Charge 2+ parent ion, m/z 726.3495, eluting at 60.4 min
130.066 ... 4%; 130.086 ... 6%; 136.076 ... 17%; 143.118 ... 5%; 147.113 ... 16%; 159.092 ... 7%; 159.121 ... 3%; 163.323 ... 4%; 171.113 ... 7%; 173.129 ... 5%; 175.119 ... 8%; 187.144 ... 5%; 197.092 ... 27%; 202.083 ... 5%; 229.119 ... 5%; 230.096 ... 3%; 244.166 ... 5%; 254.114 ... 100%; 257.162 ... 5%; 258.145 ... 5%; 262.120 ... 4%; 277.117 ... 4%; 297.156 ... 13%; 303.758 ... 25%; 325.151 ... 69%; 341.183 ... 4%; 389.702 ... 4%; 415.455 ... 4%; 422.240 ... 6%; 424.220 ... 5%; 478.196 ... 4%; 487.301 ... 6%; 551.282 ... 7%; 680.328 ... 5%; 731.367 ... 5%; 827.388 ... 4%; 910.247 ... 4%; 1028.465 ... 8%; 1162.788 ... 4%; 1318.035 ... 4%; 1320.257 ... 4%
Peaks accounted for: y1 +K at 147.113, y3 +FQ at 422.240, y4 +E at 551.282, y5 +E at 680.328, y6 +F at 827.388, y8 +SN at 1028.465, b2 +VN[Ammonia-loss] at 197.092, b3 +G at 254.114, b4 +A at 325.151, b5 +V at 424.220, y1-NH3 at 130.086, y2-H2O at 257.162, y2-NH3 at 258.145, a4 at 297.156, internal AV-CO at 143.118, internal AV at 171.113, internal SN at 202.083, internal NF at 262.120, internal FE at 277.117, internal SNFE at 478.196
Top hit: VN[Ammonia-loss]GAVSNFEEFQK 40%

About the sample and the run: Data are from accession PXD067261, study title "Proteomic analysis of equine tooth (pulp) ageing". The biological material was derived from Equus caballus. Protease used: trypsin. Measurements were performed with Q Exactive HF as the instrument.